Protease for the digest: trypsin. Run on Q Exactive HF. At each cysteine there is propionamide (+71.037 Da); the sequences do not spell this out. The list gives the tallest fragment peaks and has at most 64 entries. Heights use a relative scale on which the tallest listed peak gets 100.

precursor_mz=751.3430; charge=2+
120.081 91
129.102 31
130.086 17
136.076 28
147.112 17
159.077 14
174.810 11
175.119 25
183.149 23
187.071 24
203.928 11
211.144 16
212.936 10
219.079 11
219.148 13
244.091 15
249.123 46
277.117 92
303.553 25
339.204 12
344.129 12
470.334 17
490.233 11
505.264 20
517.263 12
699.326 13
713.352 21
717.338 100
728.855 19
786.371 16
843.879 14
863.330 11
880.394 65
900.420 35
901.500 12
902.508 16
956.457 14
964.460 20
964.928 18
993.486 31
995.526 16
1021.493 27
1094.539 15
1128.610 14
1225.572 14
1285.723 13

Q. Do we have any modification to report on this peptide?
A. No, nothing to report.

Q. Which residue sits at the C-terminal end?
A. Residue: lysine (K).

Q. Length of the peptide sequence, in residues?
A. Residues: 13.

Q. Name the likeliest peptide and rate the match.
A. FEMTLYPDATEGK [90%]

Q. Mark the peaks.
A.
717.338 → y7+
277.117 → b2+
120.081 → F immonium
880.394 → y8+
249.123 → a2+
129.102 → y1-H2O+
993.486 → y9+
136.076 → Y immonium
187.071 → internal DA
505.264 → y5+
130.086 → y1-NH3+
147.112 → y1+
1094.539 → y10+
1225.572 → y11+
159.077 → internal DA-CO
699.326 → y7-H2O+

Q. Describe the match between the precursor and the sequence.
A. Calculated m/z: 751.3476; error: -6.1 ppm.